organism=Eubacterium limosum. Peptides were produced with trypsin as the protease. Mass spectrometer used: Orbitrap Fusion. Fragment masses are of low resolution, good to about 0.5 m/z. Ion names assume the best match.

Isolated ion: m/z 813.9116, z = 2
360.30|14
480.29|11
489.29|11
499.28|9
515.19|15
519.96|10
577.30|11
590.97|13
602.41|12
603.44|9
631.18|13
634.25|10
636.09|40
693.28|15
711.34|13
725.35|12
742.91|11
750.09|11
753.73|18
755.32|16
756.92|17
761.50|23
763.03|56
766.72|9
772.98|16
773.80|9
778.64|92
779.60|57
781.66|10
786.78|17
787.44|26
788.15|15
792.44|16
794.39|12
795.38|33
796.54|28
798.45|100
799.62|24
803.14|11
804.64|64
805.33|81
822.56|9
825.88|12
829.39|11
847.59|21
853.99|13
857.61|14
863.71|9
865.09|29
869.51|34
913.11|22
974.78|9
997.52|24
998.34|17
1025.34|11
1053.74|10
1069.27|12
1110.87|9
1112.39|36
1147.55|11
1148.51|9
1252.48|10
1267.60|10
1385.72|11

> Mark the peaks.
360.30 y3, 489.29 y4, 499.28 y10^2, 515.19 b5, 602.41 y5, 798.45 y7, 799.62 y7 iso1, 805.33 precursor-18^2, 829.39 b9, 869.51 y8, 997.52 y10, 998.34 y10 iso1, 1025.34 b11, 1112.39 y11, 1267.60 b13, 1385.72 y14

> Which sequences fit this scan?
LQTGDDGAAPVLEQGR
Chance of being right: 99%
Could also be: none close

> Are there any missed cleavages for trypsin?
Missed sites: 0.

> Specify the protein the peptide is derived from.
Electron transfer flavoprotein alpha/beta-subunit N-terminal domain-containing protein (B2M23_12040, A0AAC9W314), residues 185 to 200; number of other genes with the same peptide: 1.

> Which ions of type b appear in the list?
b5, b9, b11 and b13.

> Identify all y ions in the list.
y3, y4, y5, y7, y8, y10, y11 and y14.